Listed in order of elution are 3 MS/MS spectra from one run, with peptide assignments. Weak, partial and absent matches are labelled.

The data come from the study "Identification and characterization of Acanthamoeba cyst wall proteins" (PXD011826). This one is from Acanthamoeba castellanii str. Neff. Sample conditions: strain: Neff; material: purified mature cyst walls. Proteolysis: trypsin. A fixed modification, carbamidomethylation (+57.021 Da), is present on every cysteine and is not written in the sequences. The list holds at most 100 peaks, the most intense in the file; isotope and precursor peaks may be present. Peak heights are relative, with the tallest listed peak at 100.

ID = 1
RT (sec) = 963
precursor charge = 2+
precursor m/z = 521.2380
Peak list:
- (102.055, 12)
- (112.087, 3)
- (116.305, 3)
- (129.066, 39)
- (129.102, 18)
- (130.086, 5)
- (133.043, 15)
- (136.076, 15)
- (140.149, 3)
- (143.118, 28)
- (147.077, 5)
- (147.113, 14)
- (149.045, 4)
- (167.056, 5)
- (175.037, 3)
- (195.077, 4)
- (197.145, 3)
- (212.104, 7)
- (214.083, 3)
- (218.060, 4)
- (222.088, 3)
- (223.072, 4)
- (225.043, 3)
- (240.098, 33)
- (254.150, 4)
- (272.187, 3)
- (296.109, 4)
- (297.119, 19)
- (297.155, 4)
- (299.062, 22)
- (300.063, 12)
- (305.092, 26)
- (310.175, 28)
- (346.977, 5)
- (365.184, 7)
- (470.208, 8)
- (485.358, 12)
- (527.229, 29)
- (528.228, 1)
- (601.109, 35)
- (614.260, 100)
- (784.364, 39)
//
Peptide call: EQGISGCYK [secure, 98%]
From protein: Citrate transport family protein (ACA1_198400, L8H359)
Residues: 168-176
Protein's organism: Acanthamoeba castellanii
Marked peaks: [(147.113, "y1"), (310.175, "y2"), (470.208, "y3"), (527.229, "y4"), (614.260, "y5"), (784.364, "y7"), (129.102, "y1-18"), (130.086, "y1-17"), (240.098, "b2-18"), (297.119, "b3-18"), (102.055, "a1"), (218.060, "internal GC"), (305.092, "internal SGC"), (133.043, "imm(C(cam))"), (136.076, "imm(Y)"), (528.228, "y4 13C")]

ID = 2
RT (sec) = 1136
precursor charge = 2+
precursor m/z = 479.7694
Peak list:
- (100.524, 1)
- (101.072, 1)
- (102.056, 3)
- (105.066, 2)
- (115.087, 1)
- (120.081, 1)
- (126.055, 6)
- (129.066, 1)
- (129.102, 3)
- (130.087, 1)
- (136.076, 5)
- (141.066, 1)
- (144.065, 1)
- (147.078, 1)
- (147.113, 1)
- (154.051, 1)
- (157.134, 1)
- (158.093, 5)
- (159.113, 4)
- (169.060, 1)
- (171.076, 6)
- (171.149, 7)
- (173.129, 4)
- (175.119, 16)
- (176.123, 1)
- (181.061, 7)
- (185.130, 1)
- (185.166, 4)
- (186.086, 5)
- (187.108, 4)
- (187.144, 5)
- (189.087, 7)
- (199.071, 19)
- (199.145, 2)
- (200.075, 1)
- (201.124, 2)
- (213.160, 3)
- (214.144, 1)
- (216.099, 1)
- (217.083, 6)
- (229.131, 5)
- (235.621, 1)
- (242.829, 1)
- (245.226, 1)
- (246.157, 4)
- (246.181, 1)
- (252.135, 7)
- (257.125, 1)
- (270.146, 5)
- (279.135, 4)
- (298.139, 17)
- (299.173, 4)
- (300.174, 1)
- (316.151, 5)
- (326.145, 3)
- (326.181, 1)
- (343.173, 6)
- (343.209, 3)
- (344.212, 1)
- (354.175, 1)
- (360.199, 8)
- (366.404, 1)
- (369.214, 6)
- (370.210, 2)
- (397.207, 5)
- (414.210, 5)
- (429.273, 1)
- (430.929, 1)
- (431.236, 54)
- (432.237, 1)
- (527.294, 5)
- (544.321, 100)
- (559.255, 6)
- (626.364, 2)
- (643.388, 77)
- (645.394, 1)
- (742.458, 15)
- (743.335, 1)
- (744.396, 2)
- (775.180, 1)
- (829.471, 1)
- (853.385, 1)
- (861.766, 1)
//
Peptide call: ESVVLANAR [secure, 99%]
From protein: Chorismate mutase, putative (ACA1_069820, L8HDT6)
Residues: 137-145
Protein's organism: Acanthamoeba castellanii
Marked peaks: [(175.119, "y1"), (246.157, "y2"), (360.199, "y3"), (431.236, "y4"), (544.321, "y5"), (643.388, "y6"), (742.458, "y7"), (217.083, "b2"), (316.151, "b3"), (158.093, "y1-17"), (229.131, "y2-17"), (343.173, "y3-17"), (414.210, "y4-17"), (527.294, "y5-17"), (626.364, "y6-17"), (199.071, "b2-18"), (298.139, "b3-18"), (397.207, "b4-18"), (102.056, "a1"), (189.087, "a2"), (157.134, "internal LA-28"), (159.113, "internal SV-28"), (171.149, "internal VV-28"), (185.130, "internal LA"), (185.166, "internal VL-28"), (186.086, "internal AN"), (187.108, "internal SV"), (199.145, "internal VV"), (213.160, "internal VL"), (257.125, "internal ANA"), (299.173, "internal LAN"), (370.210, "internal LANA"), (176.123, "y1 13C"), (200.075, "b2-18 13C"), (300.174, "internal LAN 13C"), (432.237, "y4 13C")]

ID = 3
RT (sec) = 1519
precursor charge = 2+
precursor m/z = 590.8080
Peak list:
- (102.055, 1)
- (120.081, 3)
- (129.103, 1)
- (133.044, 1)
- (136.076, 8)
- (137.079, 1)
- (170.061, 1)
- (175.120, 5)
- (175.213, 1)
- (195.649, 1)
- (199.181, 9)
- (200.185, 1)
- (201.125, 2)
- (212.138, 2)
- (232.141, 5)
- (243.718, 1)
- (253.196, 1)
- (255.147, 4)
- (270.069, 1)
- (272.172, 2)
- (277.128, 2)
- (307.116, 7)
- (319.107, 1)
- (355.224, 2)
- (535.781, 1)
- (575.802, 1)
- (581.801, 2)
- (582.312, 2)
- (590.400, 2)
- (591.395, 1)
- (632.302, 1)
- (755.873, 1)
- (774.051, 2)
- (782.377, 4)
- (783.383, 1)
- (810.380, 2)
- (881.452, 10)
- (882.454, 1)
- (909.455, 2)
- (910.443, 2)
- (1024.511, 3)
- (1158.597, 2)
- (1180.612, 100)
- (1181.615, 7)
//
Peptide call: no reliable match